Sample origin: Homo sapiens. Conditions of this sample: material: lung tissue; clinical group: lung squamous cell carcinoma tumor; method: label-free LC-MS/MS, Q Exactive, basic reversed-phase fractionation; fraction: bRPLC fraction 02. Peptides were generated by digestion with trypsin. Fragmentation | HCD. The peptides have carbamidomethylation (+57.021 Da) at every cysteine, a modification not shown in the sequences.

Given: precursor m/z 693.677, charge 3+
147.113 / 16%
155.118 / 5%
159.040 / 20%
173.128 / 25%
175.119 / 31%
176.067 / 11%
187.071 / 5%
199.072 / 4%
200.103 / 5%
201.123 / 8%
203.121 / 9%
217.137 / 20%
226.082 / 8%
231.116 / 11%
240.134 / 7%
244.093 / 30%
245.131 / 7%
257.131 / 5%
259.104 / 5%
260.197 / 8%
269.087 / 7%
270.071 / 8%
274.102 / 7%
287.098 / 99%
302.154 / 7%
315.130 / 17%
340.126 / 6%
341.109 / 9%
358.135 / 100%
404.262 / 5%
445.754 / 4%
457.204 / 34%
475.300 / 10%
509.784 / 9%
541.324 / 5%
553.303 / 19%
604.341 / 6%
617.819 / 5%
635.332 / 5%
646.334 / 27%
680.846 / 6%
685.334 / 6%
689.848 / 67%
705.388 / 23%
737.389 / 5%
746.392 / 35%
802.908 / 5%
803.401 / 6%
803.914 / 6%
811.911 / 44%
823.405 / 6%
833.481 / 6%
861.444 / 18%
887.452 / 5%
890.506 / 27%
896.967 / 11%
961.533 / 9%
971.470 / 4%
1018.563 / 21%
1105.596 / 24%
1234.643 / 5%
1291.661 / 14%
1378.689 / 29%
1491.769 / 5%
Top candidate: [+43.0058]-DQAVMISGESGAGKTEATKR [0.99]
Elemental formula: C83H143N27O33S; Calculated mass: 2078.0062 Da; Cleavages seen: 18 of 19; Precursor neutral mass: 2078.009 Da; Order not fixed by the main ion series: T18-K19
What each peak is: 159.040 is b1; 173.128 is int(IS-CO); 175.119 is y1; 187.071 is int(GE); 200.103 is int(QA); 201.123 is int(IS); 203.121 is int(VM-CO); 217.137 is int(MI-CO); 231.116 is int(VM); 245.131 is int(MI); 259.104 is a2; 269.087 is b2-H2O; 270.071 is b2-NH3; 274.102 is int(SGE); 287.098 is b2; 302.154 is int(AVM); 340.126 is b3-H2O; 341.109 is b3-NH3; 358.135 is b3; 404.262 is y3; 445.754 is y8(2+); 457.204 is b4; 475.300 is y4; 509.784 is y10(2+); 553.303 is y11(2+); 604.341 is y5; 617.819 is y12(2+); 646.334 is y13(2+); 680.846 is y14-H2O(2+); 689.848 is y14(2+); 705.388 is y6; 737.389 is y15-H2O(2+); 746.392 is y15(2+); 802.908 is y16-H2O(2+); 803.401 is y16-NH3(2+); 811.911 is y16(2+); 833.481 is y7; 861.444 is y17(2+); 890.506 is y8; 896.967 is y18(2+); 961.533 is y9; 1018.563 is y10; 1105.596 is y11; 1234.643 is y12; 1291.661 is y13; 1378.689 is y14; 1491.769 is y15